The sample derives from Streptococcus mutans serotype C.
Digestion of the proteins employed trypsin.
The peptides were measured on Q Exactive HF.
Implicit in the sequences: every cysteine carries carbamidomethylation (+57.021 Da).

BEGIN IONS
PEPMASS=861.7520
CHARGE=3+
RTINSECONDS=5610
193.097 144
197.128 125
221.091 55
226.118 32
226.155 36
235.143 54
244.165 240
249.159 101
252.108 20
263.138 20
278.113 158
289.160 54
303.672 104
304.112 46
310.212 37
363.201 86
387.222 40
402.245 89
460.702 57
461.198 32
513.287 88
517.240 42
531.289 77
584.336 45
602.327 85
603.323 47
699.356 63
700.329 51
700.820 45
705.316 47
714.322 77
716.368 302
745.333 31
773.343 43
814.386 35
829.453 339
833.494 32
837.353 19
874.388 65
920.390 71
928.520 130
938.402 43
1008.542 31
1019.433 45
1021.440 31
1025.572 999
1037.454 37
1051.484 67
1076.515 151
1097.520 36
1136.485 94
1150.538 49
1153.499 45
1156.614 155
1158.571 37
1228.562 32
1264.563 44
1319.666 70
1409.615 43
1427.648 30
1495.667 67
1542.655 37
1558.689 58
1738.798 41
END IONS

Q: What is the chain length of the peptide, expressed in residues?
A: Residue count: 23.

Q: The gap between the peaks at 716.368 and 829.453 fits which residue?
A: The residue mass of leucine or isoleucine (L/I) is 113.084, which matches the gap of 113.085.

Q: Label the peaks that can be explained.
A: 289.160 -> y3 +GGR, 402.245 -> y4 +I, 531.289 -> y5 +E, 602.327 -> y6 +A, 716.368 -> y7 +N, 829.453 -> y8 +I, 928.520 -> y9 +V, 1025.572 -> y10 +P, 513.287 -> y10++, 1156.614 -> y11 +M, 1319.666 -> y12 +Y, 221.091 -> b2 +GY, 278.113 -> b3 +G, 773.343 -> b7, 874.388 -> b8 +T, 1021.440 -> b9 +F, 1136.485 -> b10 +D, 1264.563 -> b11 +K, 1427.648 -> b12 +Y, 714.322 -> b12++, 1558.689 -> b13 +M, 699.356 -> y7-NH3, 1008.542 -> y10-NH3, 1409.615 -> b12-H2O, 705.316 -> b12-H2O++, 193.097 -> a2, 197.128 -> PV internal, 252.108 -> NH internal, 310.212 -> PVI internal

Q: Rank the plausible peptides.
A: GYGIMNHTFDKYMPVINAEIGGR
Confidence in the match: confident, 99%
Looks chimeric with: ACEKYNATLVYISTDYVFDGEKPVGQEWEVDDKPDPK (5+, m/z 862.01): 244.165 -> y2, 584.336 -> y5, 837.353 -> b7, 938.402 -> b8, 1051.484 -> b9